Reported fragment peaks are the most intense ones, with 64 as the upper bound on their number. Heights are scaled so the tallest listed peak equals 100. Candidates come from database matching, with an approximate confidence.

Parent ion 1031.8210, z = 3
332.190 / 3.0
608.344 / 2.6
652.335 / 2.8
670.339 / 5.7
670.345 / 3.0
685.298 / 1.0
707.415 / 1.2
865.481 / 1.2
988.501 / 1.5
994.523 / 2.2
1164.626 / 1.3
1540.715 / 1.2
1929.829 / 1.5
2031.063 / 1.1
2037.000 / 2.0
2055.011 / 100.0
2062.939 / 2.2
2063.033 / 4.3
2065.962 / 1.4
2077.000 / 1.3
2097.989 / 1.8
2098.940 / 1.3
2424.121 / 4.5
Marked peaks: y3 +ANK 332.190; y5 +YI 608.344; y6 +V 707.415; y8 +SA 865.481; y9 +E 994.523; y11 +GI 1164.626; y14 +C(cam)DT 1540.715; y22 2424.121; b7 670.339; b18 1929.829; b7-H2O 652.335
Proposed peptide: TALDPATPAC(cam)DLQQAC(cam)DTGIESAVYIANK
Confidence in the match: high
Could also be: none close
Elemental formula: C130H209N35O48S2
Calculated mass: 3092.4431 Da
Share of listed intensity explained: 18%
Bond coverage: 8 of 28
Organism: Flavobacterium johnsoniae
Order not shown by the fragments: T1-T7, P8-A15, C16-T18, G19-I20, S22-A23, Y25-I26, A27-K29

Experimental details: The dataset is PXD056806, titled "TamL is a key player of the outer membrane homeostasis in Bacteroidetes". The analysed material came from Flavobacterium johnsoniae. Sample conditions: medium: CYE medium. Proteins were proteolysed with trypsin. Data acquired on timsTOF Pro.